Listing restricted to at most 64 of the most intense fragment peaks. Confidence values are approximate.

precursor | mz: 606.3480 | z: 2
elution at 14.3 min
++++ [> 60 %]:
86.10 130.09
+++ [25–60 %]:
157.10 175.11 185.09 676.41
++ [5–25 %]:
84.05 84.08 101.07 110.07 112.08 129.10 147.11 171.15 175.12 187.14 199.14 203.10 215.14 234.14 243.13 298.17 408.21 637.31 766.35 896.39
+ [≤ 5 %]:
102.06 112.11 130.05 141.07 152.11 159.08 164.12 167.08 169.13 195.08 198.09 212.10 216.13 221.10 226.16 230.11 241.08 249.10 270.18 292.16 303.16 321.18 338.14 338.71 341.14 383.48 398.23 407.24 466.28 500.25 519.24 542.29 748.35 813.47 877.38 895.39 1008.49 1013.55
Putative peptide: VVAEHPIYKR
How sure: secure
Not ruled out: none in contention
Formula: C56H90N16O14 | Theoretical neutral mass: 1210.6822 Da | Precursor error: -0.7 ppm | Explained intensity: 37% | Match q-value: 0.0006 | Observed mass: 1210.681 Da
Labelled peaks: y1 (175.12) | y3 (466.28) | y5 (676.41) | y5++ (338.71) | y6 (813.47) | y6++ (407.24) | y8 (1013.55) | b2 (199.14) | b3 (270.18) | a2 (171.15) | int AEH (338.14) | imm E-H2O (84.05) | imm K-NH3 (84.08) | imm L/I (86.10) | imm E (102.06) | imm H (110.07)
Looks chimeric with: TTIEETQSSSK (2+), giving y1 (147.11) | b2 (203.10) | y2 (234.14) | y3 (321.18) | y4 (408.21) | y6 (637.31) | y7 (766.35)

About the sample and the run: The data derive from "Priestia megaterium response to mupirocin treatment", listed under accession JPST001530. The material is from Priestia megaterium NBRC 15308 = ATCC 14581. Conditions of this sample: strain: NBRC 15308 (ATCC 14581). Proteins were subjected to digestion with trypsin. The spectra were recorded on Q Exactive.